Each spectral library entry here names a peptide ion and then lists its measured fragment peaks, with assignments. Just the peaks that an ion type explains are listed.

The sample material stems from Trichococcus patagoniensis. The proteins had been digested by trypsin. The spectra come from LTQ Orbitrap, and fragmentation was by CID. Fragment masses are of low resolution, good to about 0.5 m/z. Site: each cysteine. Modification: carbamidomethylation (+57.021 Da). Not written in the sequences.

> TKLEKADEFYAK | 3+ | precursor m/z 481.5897
607.4	100 y10^2;
471.9	30 b4;
657.2	7 y5;
550.8	7 y9^2;
486.2	5 y8^2;
843.2	5 y7;
393.7	4 b7^2;
230.2	4 b2;
473.0	4 b4 isotope;
772.4	4 y6;
528.0	3 y4;
458.1	2 b8^2
Certainty: 99%

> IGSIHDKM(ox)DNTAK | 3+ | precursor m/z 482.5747
666.9	100 y12^2;
638.3	26 y11^2;
461.1	17 y8-18^2 or y8-17^2;
469.8	10 y8^2;
657.7	8 y12-18^2;
433.4	4 y4
Certainty: 99%